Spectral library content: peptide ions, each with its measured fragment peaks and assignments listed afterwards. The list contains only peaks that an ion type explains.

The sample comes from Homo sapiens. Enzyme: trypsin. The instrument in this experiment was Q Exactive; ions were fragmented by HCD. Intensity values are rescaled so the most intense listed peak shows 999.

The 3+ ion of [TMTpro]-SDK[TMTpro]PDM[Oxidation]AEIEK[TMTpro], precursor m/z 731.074
[
305.214 : 999 (intact tag)
364.251 : 107 (a1+)
392.246 : 184 (b1+)
451.320 : 912 (y1+)
470.292 : 259 (b3++)
479.277 : 139 (a2+)
507.273 : 881 (b2+)
576.331 : 596 (b5++)
580.362 : 535 (y2+)
693.446 : 364 (y3+)
709.742 : 581 (prec-CH4SO+++)
749.888 : 120 (b8++)
822.492 : 166 (y4+)
893.526 : 190 (y5+)
939.576 : 102 (b3+)
976.563 : 318 (y6-CH4SO+)
1151.659 : 107 (b5+)
1188.644 : 298 (y8-CH4SO+)
]
Reliability: 0.99

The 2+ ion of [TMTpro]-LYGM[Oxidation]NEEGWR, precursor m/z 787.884
[
102.055 : 129 (immonium E)
112.087 : 166 (immonium R-NH3)
136.076 : 541 (immonium Y)
158.092 : 283 (y1-NH3+)
159.092 : 411 (immonium W)
175.119 : 738 (y1+)
305.214 : 738 (intact tag)
344.173 : 255 (y2-NH3+)
390.304 : 592 (a1+)
401.193 : 151 (y3-NH3+)
418.220 : 866 (y3+)
418.299 : 999 (b1+)
547.262 : 458 (y4+)
553.367 : 310 (a2+)
581.362 : 232 (b2+)
638.386 : 166 (b3+)
755.884 : 877 (prec-CH4SO++)
773.323 : 121 (y6-NH3+)
790.347 : 275 (y6+)
930.404 : 256 (y8-CH4SO+)
964.506 : 143 (b6-CH4SO+)
]
Reliability: 0.99

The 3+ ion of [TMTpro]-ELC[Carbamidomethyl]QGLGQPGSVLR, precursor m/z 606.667
[
101.071 : 198 (immonium Q)
112.087 : 30 (immonium R-NH3)
143.118 : 96 (int GL-CO)
155.082 : 68 (int PG)
158.092 : 74 (y1-NH3+)
171.113 : 73 (int GL)
175.119 : 283 (y1+)
186.087 : 110 (int QG)
224.103 : 59 (int PGS-H2O)
226.118 : 33 (int QP)
242.114 : 138 (int PGS)
271.176 : 74 (y2-NH3+)
288.203 : 65 (y2+)
289.096 : 56 (int C[Carbamidomethyl]Q)
305.214 : 55 (intact tag)
314.692 : 96 (y6++)
341.182 : 114 (int PGSV)
387.272 : 41 (y3+)
406.262 : 80 (a1+)
434.257 : 702 (b1+)
454.266 : 45 (int PGSVL)
474.304 : 55 (y4+)
519.347 : 82 (a2+)
529.330 : 54 (b2-H2O+)
531.325 : 226 (y5+)
547.341 : 631 (b2+)
611.351 : 133 (y6-NH3+)
628.378 : 999 (y6+)
679.377 : 118 (a3+)
707.372 : 266 (b3+)
739.409 : 40 (y7-NH3+)
756.436 : 78 (y7+)
796.432 : 71 (y8-NH3+)
807.435 : 38 (a4+)
813.458 : 516 (y8+)
835.431 : 113 (b4+)
875.427 : 53 (b5-NH3+)
892.452 : 368 (b5+)
926.543 : 59 (y9+)
983.563 : 140 (y10+)
]
Reliability: 0.99

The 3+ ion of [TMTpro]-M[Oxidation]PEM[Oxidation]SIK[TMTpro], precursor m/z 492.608
[
102.055 : 28 (immonium E)
199.108 : 160 (int PE-CO)
207.080 : 21 (int M[Oxidation]S-CO)
217.064 : 17 (int M[Oxidation]S-H2O)
227.103 : 193 (int PE)
235.075 : 24 (int M[Oxidation]S)
305.214 : 268 (intact tag)
356.128 : 22 (int PEM[Oxidation]-H2O)
374.138 : 63 (int PEM[Oxidation])
451.320 : 680 (y1+)
452.250 : 999 (b1+)
564.404 : 103 (y2+)
614.347 : 97 (b3-CH4SO+)
633.425 : 20 (y3-H2O+)
650.350 : 24 (a3+)
651.436 : 137 (y3+)
678.345 : 106 (b3+)
734.473 : 66 (y4-CH4SO+)
761.386 : 19 (b4-CH4SO+)
798.472 : 20 (y4+)
]
Reliability: 0.99

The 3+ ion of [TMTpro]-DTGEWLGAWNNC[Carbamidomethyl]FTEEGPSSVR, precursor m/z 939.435
[
120.081 : 161 (immonium F)
159.092 : 999 (immonium W)
175.119 : 229 (y1+)
274.187 : 47 (y2+)
301.129 : 51 (int WN)
305.214 : 108 (intact tag)
361.219 : 54 (y3+)
420.242 : 146 (b1+)
521.288 : 53 (b2+)
545.304 : 131 (y5+)
578.310 : 91 (b3+)
585.297 : 66 (y6-NH3+)
602.325 : 450 (y6+)
679.357 : 113 (a4+)
707.353 : 730 (b4+)
731.368 : 218 (y7+)
860.409 : 156 (y8+)
865.436 : 139 (a5+)
893.432 : 458 (b5+)
961.458 : 213 (y9+)
1006.517 : 172 (b6+)
1063.537 : 211 (b7+)
1106.584 : 49 (a8+)
1108.526 : 176 (y10+)
1134.574 : 220 (b8+)
1268.557 : 91 (y11+)
1382.598 : 91 (y12+)
1479.610 : 54 (y13-NH3+)
1496.642 : 107 (y13+)
]
Reliability: 0.99